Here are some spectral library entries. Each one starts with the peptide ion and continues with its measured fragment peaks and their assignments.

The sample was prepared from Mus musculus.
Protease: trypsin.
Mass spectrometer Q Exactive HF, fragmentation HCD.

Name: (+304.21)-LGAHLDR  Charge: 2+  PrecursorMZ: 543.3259
110.0720;0.62 H immonium,
112.0876;0.08 R-NH3 immonium,
113.0715;0.04,
116.0713;0.08,
157.1088;0.04 y1-H2O,
158.0930;0.08 y1-NH3,
175.1195;1.00 y1,
209.1039;0.06 internal AH,
223.1562;0.06 internal HL-CO,
230.1709;0.09,
251.1510;0.16 internal HL,
266.1255;0.18 internal GAH,
273.1201;0.06 y2-NH3,
290.1463;0.06 y2,
305.2147;0.07 tag ion,
322.1880;0.04 internal AHL,
328.2147;0.08,
342.2125;0.16 b4 2+,
348.1676;0.06,
351.2150;0.06,
366.1781;0.08 internal HLD,
379.2098;0.08 internal GAHL,
383.2048;0.06,
386.2041;0.04 y3-NH3,
390.3045;0.07 a1,
403.2311;0.06 y3,
418.2992;0.09 b1,
437.2157;0.05 internal AHLD,
456.2687;0.09 b6 2+,
475.3214;0.13 b2,
480.2568;0.09,
494.2365;0.08,
518.3640;0.09 a3,
523.2637;0.09 y4-NH3,
527.2933;0.05,
529.2991;0.06,
540.2902;0.08 y4,
546.3222;0.04,
546.3590;0.49 b3,
608.3177;0.04,
611.3286;0.04 y5,
641.3848;0.04,
642.3832;0.06,
655.4236;0.07 a4,
668.3497;0.11 y6,
683.4188;0.13 b4,
750.3923;0.06,
755.4092;0.07,
756.4119;0.11,
773.4404;0.03,
781.4352;0.04,
838.4547;0.05,
856.4792;0.09,
870.4912;0.04,
907.4813;0.06,
911.4862;0.04,
911.5372;0.08 b6,
912.4944;0.08,
913.5000;0.19,
923.5091;0.06,
924.5060;0.28,
928.5164;0.41,
929.5201;0.53,
930.5244;0.73
Conf.: confident, 99%

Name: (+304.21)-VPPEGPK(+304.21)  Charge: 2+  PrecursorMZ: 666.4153
100.0877;0.02,
110.0720;0.02,
159.1008;0.02,
167.1186;0.02 internal PP-CO,
175.1196;0.04,
195.1136;0.04 internal PP,
199.1085;0.04 internal PE-CO,
227.1033;0.06 internal PE,
229.1303;0.02,
230.1709;0.07,
232.1776;0.03,
233.1811;0.04,
248.1946;0.02,
274.6907;0.03,
284.1247;0.03 internal PEG,
286.1516;0.06,
304.2308;0.05,
305.2148;0.37 tag ion,
324.1560;0.05 internal PPE,
376.2888;0.61 a1,
381.1779;0.04 internal PPEG,
388.2885;0.04,
391.2637;0.02,
399.1887;0.02,
403.2800;0.03,
404.2839;0.87 b1,
416.2496;0.12 y5 2+,
451.3211;0.09 y1,
457.3471;0.02,
464.7764;0.37 y6 2+,
496.2418;0.09,
523.2731;0.02,
523.7737;0.03,
530.2808;0.02,
530.7825;0.02,
548.3747;0.20 y2,
555.7739;0.03,
559.3186;0.02,
605.3966;0.39 y3,
624.3381;0.05,
644.4083;0.03,
670.3571;0.02,
671.3563;0.02,
672.4022;0.02,
696.3729;0.02,
699.3821;0.04,
708.4070;0.02,
716.4290;0.06 y4-H2O,
727.4337;0.02 b4,
734.4398;0.13 y4,
736.4014;0.02,
744.4235;0.03,
750.3812;0.02,
766.4117;0.02,
767.4094;0.10,
768.4100;0.14,
771.4201;0.07,
773.4278;0.08,
813.4822;0.02 y5-H2O,
831.4932;0.36 y5,
910.5360;0.04 y6-H2O,
927.5436;0.03,
928.5462;1.00 y6,
1171.6898;0.03
Conf.: confident, 99%

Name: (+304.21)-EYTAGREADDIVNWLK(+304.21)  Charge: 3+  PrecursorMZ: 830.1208
102.0557;0.04 E immonium,
110.0718;0.17,
120.0812;0.10,
136.0760;0.11 Y immonium,
159.0922;0.27 W immonium,
175.1195;0.15,
230.1708;0.41,
232.1771;0.04,
233.1806;0.13,
290.1848;0.11,
301.1299;0.05 internal NW,
305.2147;0.23 tag ion,
388.2886;0.13,
434.2578;0.23 b1,
451.3209;0.86 y1,
491.7699;0.08 b6 2+,
547.7775;0.08 b7-NH3 2+,
564.4063;0.42 y2,
608.8273;0.09,
649.3233;0.35 b9 2+,
687.4388;0.08,
698.3702;0.11 b3,
706.3351;0.08,
706.8371;1.00 b10 2+,
750.4878;0.25 y3,
763.3781;0.19 b11 2+,
769.4078;0.10 b4,
812.9149;0.17 b12 2+,
855.9381;0.09,
864.5298;0.22 y4,
869.9352;0.84 b13 2+,
941.9797;0.16,
948.9760;0.19,
962.9744;0.19 b14 2+,
963.6016;0.15 y5,
965.5015;0.08 b6-NH3,
1019.5156;0.09 b15 2+,
1028.0454;0.08 y15 2+,
1076.6821;0.21 y6,
1130.0906;0.07,
1136.5011;0.09,
1142.5205;0.12,
1155.0981;0.04,
1155.5940;0.08,
1159.1002;0.08,
1163.6104;0.13,
1164.1077;0.36,
1167.1151;0.46,
1191.7101;0.08 y7,
1251.5294;0.11,
1254.5336;0.04,
1256.5409;0.04,
1257.5455;0.14,
1297.6388;0.14 b9,
1395.6327;0.09 b10-NH3,
1412.6670;0.23 b10,
1596.8157;0.08 a12,
1624.8087;0.08 b12,
1738.8655;0.16 b13,
1896.9390;0.08,
2164.0596;0.09,
2166.0559;0.13,
2174.0701;0.04,
2178.0869;0.13
Conf.: confident, 99%

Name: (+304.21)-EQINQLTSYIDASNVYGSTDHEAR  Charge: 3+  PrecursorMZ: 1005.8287
101.0717;0.07 Q immonium,
136.0761;0.59 Y immonium,
160.0633;0.04,
175.1195;0.05 y1,
243.1093;0.07 internal NQ,
246.1567;0.22 y2,
248.1992;0.04,
251.1035;0.06 internal SY,
266.1509;0.04,
267.1097;0.04 internal HE,
305.2153;0.04 tag ion,
311.1717;0.05,
334.1409;0.05,
338.2037;0.06,
356.1935;0.06 internal QIN,
392.1821;0.06 internal YID,
395.2259;0.07,
403.7398;0.19,
434.2593;0.17 b1,
450.7433;0.06,
458.7553;0.14,
459.2558;1.00,
512.2593;0.79 y4,
513.6979;0.04,
515.7983;0.56,
562.3182;0.65 b2,
566.3203;0.08,
591.8269;0.05,
600.8347;0.21,
627.2377;0.05,
627.2856;0.06 y5,
674.4030;0.06,
675.4025;0.49 b3,
682.3658;0.04,
728.3354;0.08 y6,
775.1766;0.04,
789.4456;0.47 b4,
806.4729;0.04,
815.3681;0.08 y7,
852.8130;0.04,
872.3883;0.43 y8,
889.5057;0.07 a5,
916.5038;0.07,
917.5051;0.69 b5,
1030.5884;0.35 b6,
1035.4528;0.89 y9,
1113.6288;0.06 b7-H2O,
1131.6372;0.16 b7,
1134.5193;0.17 y10,
1200.6556;0.18 b8-H2O,
1218.6693;0.06 b8,
1248.5635;0.24 y11,
1335.6000;0.26 y12,
1363.7330;0.05 b9-H2O,
1381.7400;0.05 b9,
1389.6094;0.05 y13-NH3,
1406.6294;0.19 y13,
1504.6390;0.05 y14-NH3,
1521.6589;0.32 y14,
1634.7402;0.17 y15,
2060.2351;0.05,
2432.7571;0.04,
2786.4573;0.04,
3047.8774;0.04
Conf.: confident, 99%

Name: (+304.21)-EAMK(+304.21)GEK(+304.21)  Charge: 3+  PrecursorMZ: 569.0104
110.0720;0.40,
136.0714;0.72,
136.0758;0.10,
137.0684;0.65,
138.0684;0.36,
173.1502;0.12,
175.1196;0.27,
179.1703;0.10,
230.1709;1.00,
232.1775;0.14,
233.1809;0.28,
235.0972;0.09,
237.1040;0.09,
305.2148;0.58 tag ion,
310.1415;0.21,
381.1797;0.14,
388.2887;0.34,
406.2627;0.10 a1,
434.2581;0.60 b1,
451.3211;0.96 y1,
505.2959;0.32 b2,
580.3642;0.12 y2,
598.3908;0.28,
636.3376;0.24 b3,
636.3874;0.15 y6 2+,
636.8613;0.13,
637.3868;0.52 y3,
653.3629;0.10,
699.4377;0.10,
700.9113;0.11,
738.4296;0.16,
756.4604;0.40,
764.4343;0.10,
771.9529;0.17,
772.4476;0.48,
772.9460;0.55,
774.4501;0.51,
775.4544;0.71,
827.4961;0.12,
913.5206;0.15,
971.5719;0.21,
974.5841;0.11,
976.5881;0.34,
980.5223;0.14,
982.5288;0.14,
1115.6484;0.10,
1245.6906;0.11,
1318.7240;0.10,
1319.7357;0.10,
1320.7378;0.14,
1321.7383;0.15,
1365.7340;0.10,
1366.7246;0.11,
1376.7616;0.09,
1377.7592;0.12,
1380.7579;0.21,
1382.7495;0.53,
1384.7454;0.41,
1386.7493;0.20,
1388.7649;0.23,
1390.7642;0.46,
1392.7726;0.50,
1394.7832;0.80,
1396.7816;0.65
Conf.: confident, 99%

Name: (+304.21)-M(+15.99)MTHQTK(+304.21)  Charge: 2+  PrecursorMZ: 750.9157
110.0719;0.03 H immonium,
179.1703;0.02,
230.1708;0.07,
232.1775;0.07,
233.1810;0.09,
266.1254;0.02,
276.2164;0.02,
277.2195;0.03,
305.2146;0.09 tag ion,
360.2568;0.03,
367.1736;0.02 internal THQ,
388.2519;0.11,
388.2880;0.03,
451.3208;0.17 y1,
452.2508;0.08 b1,
519.2938;0.09 b2-CH4SO,
552.3698;0.27 y2,
583.2923;0.03 b2,
592.3473;0.03,
602.3322;0.02,
620.3419;0.15 b3-CH4SO,
656.3499;0.03 a3,
662.4194;0.05 y3-H2O,
663.4017;0.09 y3-NH3,
674.8982;0.18,
680.4292;0.23 y3,
681.9053;0.09,
684.3403;0.05 b3,
696.9034;0.03,
709.9102;0.06,
710.4023;0.03,
718.4139;0.06,
718.9154;1.00 precursor-CH4SO 2+,
729.4067;0.09,
739.3917;0.02,
743.4030;0.03,
757.4017;0.18 b4-CH4SO,
774.4280;0.07,
793.4055;0.02 a4,
799.4767;0.02 y4-H2O,
817.4885;0.23 y4,
821.3996;0.06 b4,
857.4651;0.05,
885.4615;0.19 b5-CH4SO,
901.5101;0.02 y5-NH3,
918.5361;0.10 y5,
949.4603;0.05 b5,
968.4982;0.03,
986.5088;0.08 b6-CH4SO,
1049.5796;0.09 y6,
1116.5454;0.03,
1132.6146;0.08,
1187.6517;0.03,
1188.6498;0.03,
1204.6501;0.05,
1207.6552;0.03,
1257.6736;0.04,
1258.6677;0.10,
1274.6934;0.12,
1275.6876;0.41,
1276.6857;0.58,
1281.7032;0.13,
1339.6873;0.06,
1340.6840;0.08
Conf.: confident, 99%